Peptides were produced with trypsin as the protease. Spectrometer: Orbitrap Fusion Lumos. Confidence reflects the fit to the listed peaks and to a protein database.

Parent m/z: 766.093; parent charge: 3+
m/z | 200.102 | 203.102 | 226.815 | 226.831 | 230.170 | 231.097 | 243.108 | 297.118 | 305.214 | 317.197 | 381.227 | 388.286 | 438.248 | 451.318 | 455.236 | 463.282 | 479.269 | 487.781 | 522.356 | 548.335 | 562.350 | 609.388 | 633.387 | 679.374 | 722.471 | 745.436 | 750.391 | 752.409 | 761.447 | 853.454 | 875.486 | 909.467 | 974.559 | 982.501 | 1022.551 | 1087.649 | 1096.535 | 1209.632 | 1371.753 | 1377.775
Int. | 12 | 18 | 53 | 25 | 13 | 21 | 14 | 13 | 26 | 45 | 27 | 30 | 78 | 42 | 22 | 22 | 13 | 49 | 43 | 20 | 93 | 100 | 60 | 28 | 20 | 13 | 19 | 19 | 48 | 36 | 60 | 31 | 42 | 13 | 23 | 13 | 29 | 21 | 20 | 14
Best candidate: (tmtpro)-ASVAQNVILNETK(tmtpro)DDA
Reliability: 0.99
Other candidates: -
PTMs: a TMTpro tag on the N-terminus and a TMTpro tag on K13
Molecular formula: C86[13C]14H168N22[15N]4O34
Bond coverage: 11 of 15
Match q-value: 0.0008
Protein: Major outer membrane protein (Bd0427, Q6MQN4)
Measured neutral mass: 2295.257 Da
Order not fixed by the main ion series: A1-S2, K13-A16
Marked peaks: 305.214 is tag ion | 463.282 is b2+ | 562.350 is b3+ | 633.387 is b4+ | 752.409 is y4+ | 761.447 is b5+ | 853.454 is y5+ | 875.486 is b6+ | 974.559 is b7+ | 982.501 is y6+ | 1087.649 is b8+ | 1096.535 is y7+ | 1209.632 is y8+